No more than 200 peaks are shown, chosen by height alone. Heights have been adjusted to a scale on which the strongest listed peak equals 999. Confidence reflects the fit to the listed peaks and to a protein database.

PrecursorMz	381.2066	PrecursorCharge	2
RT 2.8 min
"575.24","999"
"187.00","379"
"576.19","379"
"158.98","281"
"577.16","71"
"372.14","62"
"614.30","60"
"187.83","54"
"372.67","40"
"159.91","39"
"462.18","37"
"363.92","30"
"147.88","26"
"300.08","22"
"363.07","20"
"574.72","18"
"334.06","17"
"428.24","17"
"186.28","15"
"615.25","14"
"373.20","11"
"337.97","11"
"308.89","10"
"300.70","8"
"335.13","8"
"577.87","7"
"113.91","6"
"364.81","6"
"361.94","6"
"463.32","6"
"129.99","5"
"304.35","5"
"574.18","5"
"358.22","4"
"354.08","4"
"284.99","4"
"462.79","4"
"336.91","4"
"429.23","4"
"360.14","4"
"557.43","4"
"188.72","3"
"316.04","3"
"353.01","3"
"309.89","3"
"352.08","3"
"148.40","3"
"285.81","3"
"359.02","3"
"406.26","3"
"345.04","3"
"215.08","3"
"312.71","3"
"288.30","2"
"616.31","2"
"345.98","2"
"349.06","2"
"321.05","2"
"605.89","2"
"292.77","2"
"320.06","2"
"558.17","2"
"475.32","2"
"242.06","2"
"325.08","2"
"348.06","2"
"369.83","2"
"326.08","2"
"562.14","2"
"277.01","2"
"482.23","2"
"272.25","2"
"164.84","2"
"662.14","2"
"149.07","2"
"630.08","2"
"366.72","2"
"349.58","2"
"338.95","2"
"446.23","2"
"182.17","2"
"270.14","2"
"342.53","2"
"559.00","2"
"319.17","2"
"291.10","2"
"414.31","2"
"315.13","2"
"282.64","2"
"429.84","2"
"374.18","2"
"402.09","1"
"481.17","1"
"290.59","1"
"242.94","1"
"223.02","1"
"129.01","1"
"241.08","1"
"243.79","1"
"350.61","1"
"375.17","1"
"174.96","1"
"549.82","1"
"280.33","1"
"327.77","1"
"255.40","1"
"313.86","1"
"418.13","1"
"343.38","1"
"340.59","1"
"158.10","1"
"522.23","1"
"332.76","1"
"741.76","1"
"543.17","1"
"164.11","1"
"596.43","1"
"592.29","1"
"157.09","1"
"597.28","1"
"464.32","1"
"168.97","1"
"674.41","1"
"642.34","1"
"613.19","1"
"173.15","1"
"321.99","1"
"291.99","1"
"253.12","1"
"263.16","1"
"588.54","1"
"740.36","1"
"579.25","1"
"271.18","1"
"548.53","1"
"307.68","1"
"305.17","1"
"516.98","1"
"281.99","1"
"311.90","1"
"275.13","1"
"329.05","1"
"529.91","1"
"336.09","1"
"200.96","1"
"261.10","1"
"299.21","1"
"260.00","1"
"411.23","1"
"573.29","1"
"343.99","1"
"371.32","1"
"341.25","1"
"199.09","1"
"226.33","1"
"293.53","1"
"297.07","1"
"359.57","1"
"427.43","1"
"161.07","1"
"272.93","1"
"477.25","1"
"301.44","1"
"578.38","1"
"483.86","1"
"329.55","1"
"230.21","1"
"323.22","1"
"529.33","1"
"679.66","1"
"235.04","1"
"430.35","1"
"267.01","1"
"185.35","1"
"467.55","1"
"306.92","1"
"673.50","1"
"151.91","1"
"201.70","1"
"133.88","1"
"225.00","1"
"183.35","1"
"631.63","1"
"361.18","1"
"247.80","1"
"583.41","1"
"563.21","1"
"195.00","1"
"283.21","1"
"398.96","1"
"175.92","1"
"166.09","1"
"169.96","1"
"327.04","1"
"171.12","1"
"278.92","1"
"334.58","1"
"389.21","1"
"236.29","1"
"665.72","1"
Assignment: SVLKGEE
Confidence: firm, 99%
Modified residues: none | Calculated mass: 760.3967 Da | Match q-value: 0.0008 | Protein's organism: Homo sapiens | Specificity: one end was not made by the enzyme | Residues the ladder does not order: S1-V2, K4-E6
Ions assigned: y1 = 147.88, a2 = 158.98, b2 = 187.00, b3 = 300.08, precursor-H2O^2 = 372.14, y4 = 462.18, y5 = 575.24, y5 iso1 = 576.19, b6 = 614.30, b6 iso1 = 615.25

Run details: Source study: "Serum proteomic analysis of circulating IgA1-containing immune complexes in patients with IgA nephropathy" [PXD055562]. The sample under study is from Homo sapiens. Proteins were cut into peptides with trypsin. Spectra were acquired on LTQ Orbitrap Velos. MS2 resolution: low (0.5 m/z tolerance).